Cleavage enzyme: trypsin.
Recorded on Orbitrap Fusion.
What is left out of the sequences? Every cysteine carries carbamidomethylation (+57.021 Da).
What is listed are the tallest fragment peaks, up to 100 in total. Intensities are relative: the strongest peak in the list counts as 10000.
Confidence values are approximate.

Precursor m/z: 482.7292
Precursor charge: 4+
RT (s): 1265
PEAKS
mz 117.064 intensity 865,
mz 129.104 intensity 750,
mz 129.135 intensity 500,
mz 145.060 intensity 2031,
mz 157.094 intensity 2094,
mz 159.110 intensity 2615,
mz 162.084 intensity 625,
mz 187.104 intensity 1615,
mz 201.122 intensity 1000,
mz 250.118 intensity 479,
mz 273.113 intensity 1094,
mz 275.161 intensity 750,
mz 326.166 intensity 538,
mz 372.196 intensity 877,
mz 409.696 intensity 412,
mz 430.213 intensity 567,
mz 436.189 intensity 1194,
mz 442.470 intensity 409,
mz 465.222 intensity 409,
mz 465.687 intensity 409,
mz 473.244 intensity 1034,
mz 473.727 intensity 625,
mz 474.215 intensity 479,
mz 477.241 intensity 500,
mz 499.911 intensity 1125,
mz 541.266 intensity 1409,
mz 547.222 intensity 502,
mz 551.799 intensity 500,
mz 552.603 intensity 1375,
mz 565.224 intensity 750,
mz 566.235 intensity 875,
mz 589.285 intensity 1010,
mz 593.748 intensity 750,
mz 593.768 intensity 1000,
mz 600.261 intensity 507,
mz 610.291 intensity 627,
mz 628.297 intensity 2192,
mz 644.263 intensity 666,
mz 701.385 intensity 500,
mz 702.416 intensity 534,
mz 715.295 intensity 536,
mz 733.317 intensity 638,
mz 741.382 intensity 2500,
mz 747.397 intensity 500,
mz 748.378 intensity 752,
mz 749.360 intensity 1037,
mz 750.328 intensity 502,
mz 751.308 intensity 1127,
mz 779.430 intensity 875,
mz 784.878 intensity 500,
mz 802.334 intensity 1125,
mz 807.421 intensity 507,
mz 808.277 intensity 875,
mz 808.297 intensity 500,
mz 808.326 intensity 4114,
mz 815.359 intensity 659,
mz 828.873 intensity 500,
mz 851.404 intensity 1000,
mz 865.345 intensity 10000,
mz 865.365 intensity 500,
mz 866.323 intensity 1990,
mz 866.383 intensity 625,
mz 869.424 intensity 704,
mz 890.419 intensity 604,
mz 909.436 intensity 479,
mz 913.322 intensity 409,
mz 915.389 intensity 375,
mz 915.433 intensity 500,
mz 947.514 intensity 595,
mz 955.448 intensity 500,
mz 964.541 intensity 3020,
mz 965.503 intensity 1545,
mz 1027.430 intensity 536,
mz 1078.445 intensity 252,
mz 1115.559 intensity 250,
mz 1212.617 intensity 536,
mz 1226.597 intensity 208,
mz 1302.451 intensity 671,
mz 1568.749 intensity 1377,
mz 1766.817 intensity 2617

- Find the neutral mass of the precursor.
  The m/z less the proton mass (1.00728), all multiplied by 4, is 1926.888 Da.

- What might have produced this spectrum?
  SGQSADREQDLLSHEQK (fairly high, 90%)

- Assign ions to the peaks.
  y4 at 541.27, y5 at 628.30, y6 at 741.38, y10 at 1226.60, y12++ at 749.36, y12+++ at 499.91, y13 at 1568.75, y13++ at 784.88, y14+++ at 552.60, b2 at 145.06, b3 at 273.11, y5-H2O at 610.29, y15-NH3 at 1766.82, a2 at 117.06

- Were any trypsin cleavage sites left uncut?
  1, after R7.

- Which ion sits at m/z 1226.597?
  m/z 1226.597 is due to y10, that is, the last 10 residues (EQDLLSHEQK), charge 1+.